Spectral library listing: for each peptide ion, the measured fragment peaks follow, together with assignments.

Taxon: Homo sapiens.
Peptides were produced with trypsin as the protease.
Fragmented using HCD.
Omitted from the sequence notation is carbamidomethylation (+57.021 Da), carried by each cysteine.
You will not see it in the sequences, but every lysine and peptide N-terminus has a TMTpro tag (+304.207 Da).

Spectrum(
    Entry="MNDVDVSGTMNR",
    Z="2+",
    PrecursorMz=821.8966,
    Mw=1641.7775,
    masses=np.array([110.071,112.087,158.093,164.630,175.119,179.170,227.754,230.171,232.178,233.180,248.194,255.108,272.135,289.162,305.215,307.140,350.238,362.235,376.254,378.267,382.702,386.149,388.289,392.248,403.175,404.284,406.263,408.261,420.202,433.276,436.256,451.321,477.300,497.180,504.221,521.249,550.300,565.361,578.268,603.382,612.364,640.363,648.279,665.323,697.384,703.454,746.359,751.362,764.370,766.444,777.485,805.448,812.887,813.379,844.377,849.397,862.382,867.494,879.416,947.498,978.468,987.492,1003.511,1004.515,1006.435,1065.519,1076.470,1077.476,1093.497,1122.535,1165.583,1167.577,1190.517,1193.566,1194.549,1207.534,1211.564,1238.614,1338.587,1339.667,1392.582,1410.609,1411.644,1413.614,1447.623,1463.636,1464.613,1466.650,1467.635,1468.643,1469.631,1470.634,1471.659,1480.644,1481.635,1482.637,1485.648,1486.653,1487.653,1516.676]),
    heights=np.array([6,6,4,3,36,4,9,26,7,13,4,4,15,5,25,3,3,5,3,6,4,5,10,4,5,3,21,9,6,5,11,30,22,4,3,3,6,5,10,3,11,17,4,29,14,3,4,6,100,4,10,4,3,5,3,4,7,5,42,15,55,4,4,29,4,4,4,6,7,3,3,15,5,6,4,12,6,8,4,4,4,5,4,6,3,4,18,8,4,8,11,16,7,12,45,68,24,31,51,3]),
    annotation=["","imm. R-NH3","y1-NH3","","y1","","","","","","","","y2-NH3","y2","cleaved tag","","","","","","","","","","y3-NH3","","","a1","y3","","b1","","","","y4-NH3","y4","b2","","y5","","","","y6-NH3","b3","","","y7-H2O","","y7","","","","p-H2O 2+","p-NH3 2+","","","","","b5","","y9","","","","","b7","y10-NH3","","y10","b8","","","y11-NH3","","","y11","","","","","","","","","","","","","","","","","","","","","","","",""]
)
Conf.: 0.99

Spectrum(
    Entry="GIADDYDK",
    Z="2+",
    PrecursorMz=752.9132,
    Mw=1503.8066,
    masses=np.array([110.071,136.076,141.464,150.523,175.119,227.752,230.171,232.177,233.182,286.135,295.204,298.883,305.214,312.168,323.227,328.968,330.860,344.572,348.258,362.237,376.252,376.285,388.289,404.285,406.262,447.328,451.321,475.320,483.323,495.326,523.320,524.279,546.357,562.354,566.337,569.323,579.381,580.363,612.369,615.826,624.368,640.365,651.400,652.362,661.384,716.891,729.410,735.424,736.413,776.412,840.663,844.427,917.960,1030.501,1054.496,1062.455,1200.606,1275.644,1329.694,1332.678,1342.712,1343.685,1346.714,1347.700,1348.699,1349.690]),
    heights=np.array([7,1,1,1,5,6,14,4,4,1,1,1,13,1,2,1,1,1,6,5,22,2,3,2,2,2,21,4,1,5,27,2,4,2,1,3,4,2,1,2,26,5,3,100,3,2,4,3,1,7,1,2,1,3,3,1,2,2,1,2,2,8,2,6,7,9]),
    annotation=["","imm. Y","","","","","","","","","","","cleaved tag","","","","","","","b1","","","","","","a2","y1","b2","","","","","b3","","","","","","","","","","","","b4","","y3","","","b5","","","","y6","b7","","","","","","","","","","",""]
)
Conf.: 0.99

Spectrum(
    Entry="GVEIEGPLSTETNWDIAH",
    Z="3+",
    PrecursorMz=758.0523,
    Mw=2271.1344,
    masses=np.array([110.071,116.071,120.081,136.075,155.081,156.077,159.092,161.092,169.061,171.076,173.092,183.149,187.071,189.087,197.128,201.123,203.103,209.103,211.144,213.087,216.098,227.114,230.171,231.098,240.171,243.134,266.113,268.166,273.135,280.165,282.108,284.123,295.678,298.176,300.120,300.155,301.130,302.113,305.215,327.129,329.218,337.187,340.198,351.202,352.221,355.197,362.238,409.219,416.156,416.741,433.310,445.251,451.320,455.224,461.306,480.255,497.196,500.175,517.203,548.374,562.353,589.345,590.348,641.304,646.245,657.425,675.437,683.280,685.421,702.431,703.432,719.297,730.270,747.292,755.345,781.280,798.305,804.479,814.463,817.301,832.474,834.322,856.392,871.486,888.493,889.495,930.386,967.425,985.435,1072.636,1086.483,1087.484,1099.630,1137.494,1138.495,1156.498,1173.515,1174.518,1286.595,1287.601]),
    heights=np.array([20,10,2,2,20,50,5,2,2,5,4,28,5,2,3,3,2,4,7,3,6,26,3,4,4,4,4,4,2,6,2,4,2,4,3,3,5,4,3,2,4,3,9,2,4,2,9,2,6,5,6,3,3,10,26,2,2,3,8,4,10,3,100,6,2,3,9,2,7,2,47,2,2,2,4,2,3,6,4,2,36,2,7,7,2,72,2,2,4,2,4,4,3,3,4,3,7,9,2,2]),
    annotation=["imm. H","","","","GP internal","y1","imm. W","ST-CO internal","EG-H2O internal","ST-H2O internal","","PL-CO internal","EG internal","ST internal","","LS internal","TE-CO internal","y2-H2O","PL internal","TE-H2O internal","TN internal","y2","","TE internal","","EI internal","EGP-H2O internal","GPL internal","NW-CO internal","PLS-H2O internal","","EGP internal","","PLS internal","","IEG internal","NW internal","WD internal","cleaved tag","","","","y3","","","GPLS internal","b1","","NWD internal","","a2","","","y4","b2","","","","TNWD internal","","a3","","b3","y5","","","a4","","b4-H2O","","b4","","","","y6","","","a5","b5-H2O","","b5","","y7","b6-H2O","","b6","","y8-H2O","y8","","y9","y9 isotope","b8","","","y10-NH3","y10","y10 isotope","y11","y11 isotope"]
)
Conf.: 0.99

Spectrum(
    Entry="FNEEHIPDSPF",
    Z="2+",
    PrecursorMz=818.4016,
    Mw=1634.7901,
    masses=np.array([110.071,116.071,120.081,136.075,155.082,156.077,157.097,158.093,159.092,166.086,171.113,175.119,181.097,183.150,185.092,201.124,211.145,213.087,223.155,227.746,230.171,232.179,233.183,245.077,249.098,256.145,263.139,267.110,270.121,274.188,282.109,284.140,300.118,305.215,323.228,332.161,348.260,350.171,376.253,388.289,390.304,397.172,406.263,413.203,418.299,424.291,434.256,447.292,451.321,452.286,458.734,467.241,468.280,480.257,481.239,495.297,518.326,523.787,531.383,537.783,544.244,548.377,562.249,566.326,589.364,591.340,592.293,612.337,620.361,628.441,632.430,634.360,648.402,658.391,662.372,667.377,676.396,695.368,705.379,712.403,714.389,719.439,729.424,733.482,743.466,747.432,761.474,790.481,796.416,823.414,824.412,844.457,872.452,917.483,933.475,954.444,961.470,1046.556,1074.551,1233.645]),
    heights=np.array([100,3,15,7,3,7,9,3,3,4,3,13,3,3,13,3,4,18,3,5,13,3,5,2,2,2,60,5,4,3,4,2,22,21,4,3,3,17,14,3,17,2,3,2,37,2,2,8,12,10,3,11,2,3,40,4,11,3,15,5,3,2,10,8,12,3,3,3,2,2,10,5,2,5,6,5,18,23,4,3,4,6,13,5,5,21,20,3,13,3,93,3,6,2,27,3,49,6,7,3]),
    annotation=["imm. H","","imm. F","","","","SP-CO internal","","","y1","","","","IP-CO internal","SP internal","","IP internal","PD internal","","","","","","","EH-H2O internal","","y2","EH internal","","","PDS-H2O internal","","PDS internal","cleaved tag","","y3-H2O","","y3","","","","PDSP internal","","IPDS internal","","a1","","","","b1","","","","","b5 2+","","","","","b6 2+","y5-H2O","","y5","b2","","","","","","","","","","","","a3","","b3","","","","","","","","","","","a4","","b4","","","","a5","","b5","a6","b6",""]
)
Conf.: 0.99

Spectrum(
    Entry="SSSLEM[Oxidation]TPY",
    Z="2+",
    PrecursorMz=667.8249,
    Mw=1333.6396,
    masses=np.array([110.071,112.076,136.075,139.086,153.102,155.081,157.097,171.113,181.097,182.081,185.092,195.076,199.107,203.085,209.092,213.087,221.096,227.756,230.171,231.079,233.128,236.139,243.134,249.090,259.074,259.108,264.133,277.086,279.133,305.149,305.215,308.193,314.116,330.171,331.197,340.201,360.123,364.251,372.159,380.181,390.167,392.247,404.723,445.208,451.285,461.268,473.761,479.280,482.307,482.767,496.765,509.206,522.288,536.296,538.315,548.300,566.310,626.822,633.392,651.398,661.383,679.394,696.418,780.442,790.426,807.438,808.436,864.469,891.473,920.462,948.499,955.471,964.527,974.510,992.523,1012.501,1028.530,1038.509,1056.520,1173.588,1174.607,1177.633,1179.632]),
    heights=np.array([1,1,2,1,2,1,2,4,4,3,1,2,4,2,1,4,2,2,4,2,2,4,1,2,4,2,2,5,100,1,3,1,1,1,1,1,1,1,1,5,2,8,1,6,1,1,2,6,1,3,1,2,5,1,6,9,33,3,1,12,6,33,1,9,2,1,56,1,15,4,4,11,5,2,3,1,2,3,3,1,2,2,3]),
    annotation=["","","imm. Y","","","","","TP-CO internal","TP-H2O internal","y1","","","TP internal","","","","M[Oxidation]T-CO internal","","","M[Oxidation]T-H2O internal","","","LE internal","M[Oxidation]T internal","EM[Oxidation]-H2O internal","","","EM[Oxidation] internal","y2","","cleaved tag","","","","","","","a1","LEM[Oxidation]-H2O internal","y3","LEM[Oxidation] internal","b1","","","a2","b2-H2O","","b2","","","","y4-H2O","","","a3","b3-H2O","b3","","","a4","b4-H2O","b4","","a5","b5-H2O","","b5","","b6-CH4SO","","","b6","","","b7-CH4SO","","a7","b7-H2O","b7","","","",""]
)
Conf.: 0.99

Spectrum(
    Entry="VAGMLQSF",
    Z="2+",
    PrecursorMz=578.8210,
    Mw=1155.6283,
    masses=np.array([120.081,166.086,170.092,171.076,172.076,188.103,198.087,199.071,207.113,216.098,217.137,225.123,227.759,229.154,230.172,235.107,242.150,253.118,300.134,305.216,312.155,318.145,345.156,346.139,363.166,376.290,404.284,451.320,475.321,531.340,532.342,587.385,635.387,662.388,663.382,748.472,776.466,793.493,904.526]),
    heights=np.array([20,33,1,4,1,1,5,3,7,4,1,1,1,1,2,5,6,17,4,5,1,1,3,4,6,8,20,1,12,2,70,2,32,2,100,6,23,3,2]),
    annotation=["imm. F","y1","","","","QS-CO internal","QS-H2O internal","","","QS internal","","","","","","y2-H2O","LQ internal","y2","","cleaved tag","","","","","y3-H2O","a1","b1","","b2","","b3","","a4","","b4","a5","b5","","b6"]
)
Conf.: 0.99